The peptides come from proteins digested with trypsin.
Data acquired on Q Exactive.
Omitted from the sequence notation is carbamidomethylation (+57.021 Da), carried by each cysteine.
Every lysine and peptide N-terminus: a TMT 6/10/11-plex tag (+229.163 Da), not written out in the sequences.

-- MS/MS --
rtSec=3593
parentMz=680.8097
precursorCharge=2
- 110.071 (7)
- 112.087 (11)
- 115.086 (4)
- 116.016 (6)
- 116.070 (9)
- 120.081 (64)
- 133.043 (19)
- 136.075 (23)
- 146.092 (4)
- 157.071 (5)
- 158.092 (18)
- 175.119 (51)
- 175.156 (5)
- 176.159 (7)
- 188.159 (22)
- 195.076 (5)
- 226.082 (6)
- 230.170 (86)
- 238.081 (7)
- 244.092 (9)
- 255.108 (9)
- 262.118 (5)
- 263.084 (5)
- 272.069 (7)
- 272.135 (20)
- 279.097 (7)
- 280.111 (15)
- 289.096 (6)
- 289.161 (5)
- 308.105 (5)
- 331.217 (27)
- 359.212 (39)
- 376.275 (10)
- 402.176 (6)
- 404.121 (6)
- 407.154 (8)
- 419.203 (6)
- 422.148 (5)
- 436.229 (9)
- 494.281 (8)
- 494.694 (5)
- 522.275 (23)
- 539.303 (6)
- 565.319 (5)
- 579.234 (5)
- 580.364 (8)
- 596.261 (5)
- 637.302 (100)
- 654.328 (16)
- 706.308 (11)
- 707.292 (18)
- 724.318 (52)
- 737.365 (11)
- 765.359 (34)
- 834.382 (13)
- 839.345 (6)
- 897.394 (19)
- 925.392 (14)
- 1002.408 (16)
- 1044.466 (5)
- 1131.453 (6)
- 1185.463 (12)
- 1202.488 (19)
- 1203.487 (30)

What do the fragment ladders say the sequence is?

The precursor, m/z 680.8097 with charge state 2+, has neutral mass 1359.605 Da.

From a start of water plus a proton (19.018), the y ions read from the C-terminal end:
y1 175.119: +156.101 = R
y2 289.161: +114.042 = N
y3 436.229: +147.068 = F
y4 596.261: +160.032 = C(+57.02)
y5 724.318: +128.057 = Q
y6 839.345: +115.027 = D
y7 1002.408: +163.063 = Y
From the final y ion to the whole peptide (MH+): 358.20 = E with the terminal +229.16

Take a proton (1.007) as the start and read the b series from the N-terminus:
b1 359.212: +358.205 = E with the terminal +229.16
b2 522.275: +163.063 = Y
b3 637.302: +115.027 = D
b4 765.359: +128.057 = Q
b5 925.392: +160.033 = C(+57.02)
Delta (MH+ - H2O - last b): 417.21 = a gap, not read here

The sequence assigned to this spectrum is EYDQCFNR, and its computed mass is 1359.608 Da.

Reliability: 99%
Fragment assignments:
m/z 112.09: imm(R-NH3)
m/z 120.08: imm(F)
m/z 133.04: imm(C(cam))
m/z 136.08: imm(Y)
m/z 158.09: y1-NH3
m/z 175.12: y1
m/z 230.17: tag ion
m/z 244.09: DQ internal
m/z 262.12: FN internal
m/z 272.14: y2-NH3
m/z 279.10: YD internal
m/z 280.11: CF-CO internal
m/z 289.10: QC internal
m/z 289.16: y2
m/z 308.11: CF internal
m/z 331.22: a1
m/z 359.21: b1
m/z 404.12: DQC internal
m/z 407.15: YDQ internal
m/z 419.20: y3-NH3
m/z 422.15: CFN internal
m/z 436.23: y3
m/z 494.28: a2
m/z 522.28: b2
m/z 579.23: y4-NH3
m/z 596.26: y4
m/z 637.30: b3
m/z 707.29: y5-NH3
m/z 724.32: y5
m/z 737.37: a4
m/z 765.36: b4
m/z 839.35: y6
m/z 897.39: a5
m/z 925.39: b5
m/z 1002.41: y7